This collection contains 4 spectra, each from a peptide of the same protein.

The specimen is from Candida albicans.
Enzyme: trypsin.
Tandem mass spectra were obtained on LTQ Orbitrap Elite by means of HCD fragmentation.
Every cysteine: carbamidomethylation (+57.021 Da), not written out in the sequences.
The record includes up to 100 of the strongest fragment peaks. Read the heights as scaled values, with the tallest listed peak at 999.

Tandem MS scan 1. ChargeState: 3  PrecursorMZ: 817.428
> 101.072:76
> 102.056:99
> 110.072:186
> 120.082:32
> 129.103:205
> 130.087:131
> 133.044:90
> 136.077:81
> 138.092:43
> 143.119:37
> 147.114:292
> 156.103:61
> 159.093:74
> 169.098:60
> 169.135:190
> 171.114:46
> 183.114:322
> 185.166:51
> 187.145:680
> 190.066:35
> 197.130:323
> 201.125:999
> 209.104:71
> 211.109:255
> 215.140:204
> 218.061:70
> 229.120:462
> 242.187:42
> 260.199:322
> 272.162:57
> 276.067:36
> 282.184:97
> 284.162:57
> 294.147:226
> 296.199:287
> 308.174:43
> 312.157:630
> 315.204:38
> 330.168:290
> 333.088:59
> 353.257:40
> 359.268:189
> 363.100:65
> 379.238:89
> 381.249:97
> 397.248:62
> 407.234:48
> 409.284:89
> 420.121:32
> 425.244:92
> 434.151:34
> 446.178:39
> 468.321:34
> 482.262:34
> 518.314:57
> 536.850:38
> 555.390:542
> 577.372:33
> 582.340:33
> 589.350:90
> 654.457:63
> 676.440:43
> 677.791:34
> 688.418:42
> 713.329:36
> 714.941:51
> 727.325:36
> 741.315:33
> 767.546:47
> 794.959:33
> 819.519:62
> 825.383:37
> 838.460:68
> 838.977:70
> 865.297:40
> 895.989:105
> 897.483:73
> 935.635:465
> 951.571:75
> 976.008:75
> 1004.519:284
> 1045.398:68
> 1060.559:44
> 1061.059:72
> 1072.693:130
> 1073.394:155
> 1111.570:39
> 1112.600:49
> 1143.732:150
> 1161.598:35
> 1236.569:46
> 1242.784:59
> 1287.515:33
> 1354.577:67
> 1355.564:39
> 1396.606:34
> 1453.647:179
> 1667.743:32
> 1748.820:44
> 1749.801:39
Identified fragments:
| m/z | ion |
|---|---|
| 201.125 | a2 |
| 187.145 | int. TL-CO |
| 312.157 | b3-H2O |
| 555.390 | y5 |
| 935.635 | y9 |
| 229.120 | b2 |
| 197.130 | int. VP |
| 260.199 | y2 |
| 147.114 | y1 |
| 330.168 | b3 |
| 296.199 | int. VPV |
| 1004.519 | y18(2+) |
| 211.109 | b2-H2O |
| 129.103 | y1-H2O |
| 215.140 | int. TL |
| 169.135 | int. VP-CO |
| 359.268 | y3 |
| 110.072 | H immonium |
| 1143.732 | y11 |
| 130.087 | y1-NH3 |
| 1072.693 | y10 |
| 895.989 | y16(2+) |
| 102.056 | a1 |
| 282.184 | int. PAL |
| 381.249 | int. PALV |
| 425.244 | b4-H2O |
| 133.044 | C(cam) immonium |
| 409.284 | int. LVPV |
| 976.008 | y17(2+) |
| 159.093 | W immonium |
| 1061.059 | y19(2+) |
| 209.104 | int. AH |
| 218.061 | int. GC |
| 363.100 | int. CDS |
| 654.457 | y6 |
| 169.098 | int. PA |
| 333.088 | int. GCD |
| 272.162 | int. TLG |
| 714.941 | y13(2+) |
| 767.546 | y7 |
| 171.114 | int. LG |
| 308.174 | int. VAH |
| 242.187 | y2-H2O |
| 536.850 | y10(2+) |
| 143.119 | int. LG-CO |
| 276.067 | int. CD |
| 190.066 | int. GC-CO |
| 482.262 | b5-H2O |
| 468.321 | y9(2+) |
| 434.151 | int. SCW |
| 794.959 | y14(2+) |
| 577.372 | int. PALVPV |
| 420.121 | int. GCDS |
Sequences that fit: {"EVTLGCDSCWVAHPALVPVVLK": "99%"}

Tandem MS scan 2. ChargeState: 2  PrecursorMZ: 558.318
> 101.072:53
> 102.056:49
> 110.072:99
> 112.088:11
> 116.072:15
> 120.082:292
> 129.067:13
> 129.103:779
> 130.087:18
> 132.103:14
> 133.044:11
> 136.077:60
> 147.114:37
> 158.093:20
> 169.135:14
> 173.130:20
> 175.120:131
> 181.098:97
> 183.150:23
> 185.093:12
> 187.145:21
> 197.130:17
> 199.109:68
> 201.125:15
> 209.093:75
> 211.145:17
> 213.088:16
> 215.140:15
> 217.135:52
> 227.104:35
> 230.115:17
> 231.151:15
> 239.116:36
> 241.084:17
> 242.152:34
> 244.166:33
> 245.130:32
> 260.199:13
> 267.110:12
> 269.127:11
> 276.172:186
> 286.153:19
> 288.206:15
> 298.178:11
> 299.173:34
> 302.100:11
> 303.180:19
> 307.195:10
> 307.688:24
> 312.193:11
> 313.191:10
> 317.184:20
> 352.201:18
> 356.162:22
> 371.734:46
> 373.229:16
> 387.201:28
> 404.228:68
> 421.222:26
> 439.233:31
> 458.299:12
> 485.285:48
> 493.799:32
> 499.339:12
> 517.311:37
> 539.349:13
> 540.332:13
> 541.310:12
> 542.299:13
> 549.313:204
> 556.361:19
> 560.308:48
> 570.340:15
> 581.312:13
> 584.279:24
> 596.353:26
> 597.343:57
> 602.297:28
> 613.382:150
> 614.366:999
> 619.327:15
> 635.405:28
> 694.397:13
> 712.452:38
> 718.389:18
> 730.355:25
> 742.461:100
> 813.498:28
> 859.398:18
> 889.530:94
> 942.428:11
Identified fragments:
| m/z | ion |
|---|---|
| 614.366 | y5 |
| 120.082 | F immonium |
| 549.313 | parent-H2O(2+) |
| 276.172 | int. FK |
| 175.120 | y1 |
| 742.461 | y6 |
| 889.530 | y7 |
| 209.093 | b2-H2O |
| 199.109 | a2 |
| 404.228 | y3 |
| 597.343 | y5-NH3 |
| 101.072 | Q immonium |
| 217.135 | int. PF-CO |
| 102.056 | a1 |
| 485.285 | y8-NH3(2+) |
| 371.734 | y6(2+) |
| 517.311 | y4 |
| 227.104 | b2 |
| 299.173 | y5-NH3(2+) |
| 245.130 | int. PF |
| 493.799 | y8(2+) |
| 387.201 | y3-NH3 |
| 596.353 | y5-H2O |
| 307.688 | y5(2+) |
| 183.150 | int. PI-CO |
| 356.162 | b3-H2O |
| 187.145 | int. IT-CO |
| 158.093 | y1-NH3 |
| 286.153 | y2-NH3 |
| 303.180 | y2 |
| 230.115 | int. TQ |
| 197.130 | int. IT-H2O |
| 211.145 | int. PI |
| 215.140 | int. IT |
| 581.312 | b5-H2O |
| 694.397 | b6-H2O |
| 312.193 | int. PIT |
| 112.088 | R-NH3 immonium |
Sequences that fit: {"EPFKPITQR": "99%"}

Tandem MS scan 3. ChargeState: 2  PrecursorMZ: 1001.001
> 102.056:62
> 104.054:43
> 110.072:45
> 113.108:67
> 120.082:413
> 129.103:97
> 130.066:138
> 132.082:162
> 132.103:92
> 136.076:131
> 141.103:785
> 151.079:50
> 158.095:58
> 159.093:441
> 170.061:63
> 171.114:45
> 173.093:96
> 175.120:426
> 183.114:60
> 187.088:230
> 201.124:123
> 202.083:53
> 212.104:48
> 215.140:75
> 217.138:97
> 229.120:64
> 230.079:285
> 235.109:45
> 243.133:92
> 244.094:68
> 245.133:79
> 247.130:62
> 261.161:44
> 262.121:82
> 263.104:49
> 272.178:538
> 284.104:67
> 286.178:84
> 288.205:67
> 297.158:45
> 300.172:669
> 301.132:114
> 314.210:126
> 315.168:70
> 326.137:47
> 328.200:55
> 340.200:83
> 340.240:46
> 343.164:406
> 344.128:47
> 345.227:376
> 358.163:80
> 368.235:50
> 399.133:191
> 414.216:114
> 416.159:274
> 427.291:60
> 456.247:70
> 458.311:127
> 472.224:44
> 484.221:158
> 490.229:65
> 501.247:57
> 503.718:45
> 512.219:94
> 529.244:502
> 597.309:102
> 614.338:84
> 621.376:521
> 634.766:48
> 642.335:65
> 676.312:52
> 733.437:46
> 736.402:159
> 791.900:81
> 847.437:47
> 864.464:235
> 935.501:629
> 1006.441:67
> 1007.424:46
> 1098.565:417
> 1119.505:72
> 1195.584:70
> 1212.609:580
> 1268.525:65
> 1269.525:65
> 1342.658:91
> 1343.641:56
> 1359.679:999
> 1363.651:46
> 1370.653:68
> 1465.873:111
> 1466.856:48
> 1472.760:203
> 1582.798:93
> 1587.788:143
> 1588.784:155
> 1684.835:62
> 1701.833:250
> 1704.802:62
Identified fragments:
| m/z | ion |
|---|---|
| 1359.679 | y11 |
| 300.172 | b2 |
| 935.501 | y8 |
| 1212.609 | y10 |
| 272.178 | a2 |
| 621.376 | y5 |
| 529.244 | b4 |
| 159.093 | W immonium |
| 175.120 | y1 |
| 1098.565 | y9 |
| 120.082 | F immonium |
| 343.164 | int. NDI |
| 345.227 | y3 |
| 230.079 | int. ND |
| 416.159 | int. WND |
| 1701.833 | y14 |
| 864.464 | y7 |
| 1472.760 | y12 |
| 736.402 | y6 |
| 1588.784 | y13 isotope |
| 1587.788 | y13 |
| 136.076 | Y immonium |
| 458.311 | y4 |
| 201.124 | int. DI-CO |
| 414.216 | b3 |
| 301.132 | int. WN |
| 512.219 | b4-NH3 |
| 1342.658 | y11-NH3 |
| 614.338 | a5 |
| 262.121 | int. FN |
| 1195.584 | y10-NH3 |
| 244.094 | int. QD |
| 288.205 | y2 |
| 490.229 | int. NDIF |
| 642.335 | b5 |
| 229.120 | int. DI |
| 158.095 | y1-NH3 |
| 501.247 | a4 |
| 328.200 | y3-NH3 |
| 202.083 | int. ND-CO |
| 847.437 | y7-NH3 |
| 171.114 | int. IG |
| 235.109 | int. YA |
| 261.161 | int. IF |
Sequences that fit: {"LWNDIFNYAQDYIGLR": "99%"}

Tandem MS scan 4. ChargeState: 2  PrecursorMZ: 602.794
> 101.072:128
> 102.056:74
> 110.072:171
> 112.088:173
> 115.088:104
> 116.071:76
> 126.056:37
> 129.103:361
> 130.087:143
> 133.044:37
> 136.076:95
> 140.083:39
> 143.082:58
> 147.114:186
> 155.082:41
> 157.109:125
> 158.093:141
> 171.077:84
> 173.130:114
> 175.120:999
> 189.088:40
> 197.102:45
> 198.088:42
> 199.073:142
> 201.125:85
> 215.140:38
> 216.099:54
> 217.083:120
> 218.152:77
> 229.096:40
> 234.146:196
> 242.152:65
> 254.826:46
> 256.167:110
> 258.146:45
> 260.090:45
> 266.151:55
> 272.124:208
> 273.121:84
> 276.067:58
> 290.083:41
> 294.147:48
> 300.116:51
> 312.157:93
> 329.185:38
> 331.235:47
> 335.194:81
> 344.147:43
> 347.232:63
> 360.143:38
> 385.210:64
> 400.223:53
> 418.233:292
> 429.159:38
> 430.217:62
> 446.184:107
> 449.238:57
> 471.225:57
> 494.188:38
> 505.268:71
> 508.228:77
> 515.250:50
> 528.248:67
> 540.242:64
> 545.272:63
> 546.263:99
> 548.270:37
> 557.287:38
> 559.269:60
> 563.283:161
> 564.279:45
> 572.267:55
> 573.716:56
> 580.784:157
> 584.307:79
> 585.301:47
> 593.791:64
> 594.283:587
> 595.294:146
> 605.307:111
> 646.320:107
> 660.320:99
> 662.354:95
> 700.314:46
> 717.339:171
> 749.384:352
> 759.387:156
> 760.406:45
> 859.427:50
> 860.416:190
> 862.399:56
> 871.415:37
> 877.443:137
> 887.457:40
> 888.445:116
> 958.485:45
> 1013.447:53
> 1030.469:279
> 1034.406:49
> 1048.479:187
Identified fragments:
| m/z | ion |
|---|---|
| 175.120 | y1 |
| 594.283 | parent-NH3(2+) |
| 1030.469 | b9 |
| 1048.479 | y9 |
| 112.088 | R-NH3 immonium |
| 717.339 | b6 |
| 158.093 | y1-NH3 |
| 157.109 | y1-H2O |
| 888.445 | y8 |
| 446.184 | b3 |
| 646.320 | y6 |
| 660.320 | b5 |
| 273.121 | y2-NH3 |
| 102.056 | E immonium |
| 528.248 | y5-NH3 |
| 593.791 | parent-H2O(2+) |
| 545.272 | y5 |
| 559.269 | b4 |
| 471.225 | y4-NH3 |
| 1013.447 | b9-NH3 |
| 300.116 | b2-NH3 |
| 700.314 | b6-NH3 |
| 429.159 | b3-NH3 |
| 133.044 | C(cam) immonium |
| 871.415 | y8-NH3 |
Sequences that fit: {"RCEITGPTDR": "99%"}

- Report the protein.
  Malate synthase (MLS1, Q5APD2).

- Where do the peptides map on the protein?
  RCEITGPTDR (96-105), LWNDIFNYAQDYIGLR (232-247), EVTLGCDSCWVAHPALVPVVLK (365-386), EPFKPITQR (404-412).

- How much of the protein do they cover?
  The peptides cover 57 of the 551 residues, i.e. 10%.